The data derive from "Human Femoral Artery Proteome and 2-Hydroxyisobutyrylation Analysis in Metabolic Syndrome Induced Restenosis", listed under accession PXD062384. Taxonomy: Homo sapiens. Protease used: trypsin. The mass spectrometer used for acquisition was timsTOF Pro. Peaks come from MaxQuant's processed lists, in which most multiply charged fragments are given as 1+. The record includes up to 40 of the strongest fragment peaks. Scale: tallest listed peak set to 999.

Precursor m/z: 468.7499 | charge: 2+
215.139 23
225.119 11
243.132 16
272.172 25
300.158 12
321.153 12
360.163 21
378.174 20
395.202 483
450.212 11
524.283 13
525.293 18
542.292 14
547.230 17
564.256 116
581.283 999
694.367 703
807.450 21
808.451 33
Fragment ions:
ion	m/z
y3 +GYR	395.202
y4 +W	581.283
y5 +L	694.367
y6 +L	807.450
b2 +EL	243.132
b4 +LW	542.292
y2-NH3	321.153
y3-NH3	378.174
y4-NH3	564.256
b4-H2O	524.283
a2	215.139
First choice: ELLWGYR
Posterior probability: 90%
Runners-up: EILWGYR (5%)
These differ only by I and L, which have the same mass.
Modifications: none; Theoretical neutral mass: 935.4865 Da; Backbone bonds with an ion: 4 of 6; Precursor neutral mass: 935.485 Da; Residues whose order the peaks leave open: G5-R7